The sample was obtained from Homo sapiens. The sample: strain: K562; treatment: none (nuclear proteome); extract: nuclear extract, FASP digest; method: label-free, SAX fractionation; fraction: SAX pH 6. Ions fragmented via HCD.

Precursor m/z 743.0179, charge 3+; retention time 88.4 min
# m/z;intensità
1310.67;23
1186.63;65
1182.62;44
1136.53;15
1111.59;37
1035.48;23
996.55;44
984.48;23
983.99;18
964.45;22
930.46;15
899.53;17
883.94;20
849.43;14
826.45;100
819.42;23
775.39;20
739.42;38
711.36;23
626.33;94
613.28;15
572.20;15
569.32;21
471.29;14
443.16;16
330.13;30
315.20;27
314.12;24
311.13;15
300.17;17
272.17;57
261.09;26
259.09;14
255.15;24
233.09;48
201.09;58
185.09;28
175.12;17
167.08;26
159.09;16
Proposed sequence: EMAEEAQQQADGLSLGGSHLR (confidence 99%)
Modified residues: none
Chemical formula: C90H147N29O35S
Theoretical neutral mass: 2226.0335 Da
Precursor mass error: -0.7 ppm
Explained intensity: 65%
Backbone bonds with an ion: 12 of 20
Protein's organism: Homo sapiens
Precursor neutral mass: 2226.032 Da
Residues the ladder does not order: E1-M2, A3-E4, A6-Q8, G12-L13, G17-L20
Peak assignments: 826.45 (y(8)) | 626.33 (y(6)) | 201.09 (int. AE) | 233.09 (a(2)) | 1182.62 (y(12)) | 996.55 (y(10)) | 739.42 (y(7)) | 1111.59 (y(11)) | 330.13 (int. AEE) | 261.09 (b(2)) | 314.12 (b(3)-H2O) | 984.48 (y(19)++ iso1) | 711.36 (y(14)-NH3++) | 819.42 (y(16)++) | 1310.67 (y(13)) | 569.32 (y(5)) | 775.39 (y(15)-NH3++) | 883.94 (y(17)++) | 983.99 (y(19)++) | 175.12 (y(1)) | 443.16 (b(4)-H2O) | 572.20 (b(5)-H2O) | 259.09 (int. EE)